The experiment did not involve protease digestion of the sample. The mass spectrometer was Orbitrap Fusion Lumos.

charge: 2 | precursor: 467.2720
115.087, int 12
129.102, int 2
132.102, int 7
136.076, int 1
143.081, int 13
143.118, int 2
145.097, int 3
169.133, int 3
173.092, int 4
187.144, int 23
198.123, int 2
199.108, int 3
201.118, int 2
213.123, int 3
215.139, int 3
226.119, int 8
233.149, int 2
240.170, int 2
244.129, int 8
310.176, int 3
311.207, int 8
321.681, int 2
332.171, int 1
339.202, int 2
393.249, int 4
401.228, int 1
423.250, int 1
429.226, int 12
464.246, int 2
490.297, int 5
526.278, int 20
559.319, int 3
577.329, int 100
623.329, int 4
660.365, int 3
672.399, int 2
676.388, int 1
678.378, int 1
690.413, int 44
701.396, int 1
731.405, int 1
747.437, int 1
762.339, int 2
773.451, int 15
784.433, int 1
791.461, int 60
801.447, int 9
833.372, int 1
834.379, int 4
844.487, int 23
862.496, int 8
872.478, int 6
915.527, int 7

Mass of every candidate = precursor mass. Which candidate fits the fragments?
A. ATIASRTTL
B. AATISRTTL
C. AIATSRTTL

The answer is B. The b and y ions that match come to 7 for A, 10 for B and 7 for C.

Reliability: 0.99
Peak labels: 115.087 (a2); 132.102 (y1); 143.081 (b2); 145.097 (AT-28 internal); 173.092 (AT internal); 215.139 (y2-18); 226.119 (b3-18); 233.149 (y2); 244.129 (b3); 339.202 (b4-18); 490.297 (y4); 559.319 (y5-18); 577.329 (y5); 672.399 (y6-18); 690.413 (y6); 701.396 (b7); 773.451 (y7-18); 784.433 (b8-18); 791.461 (y7); 844.487 (y8-18); 862.496 (y8)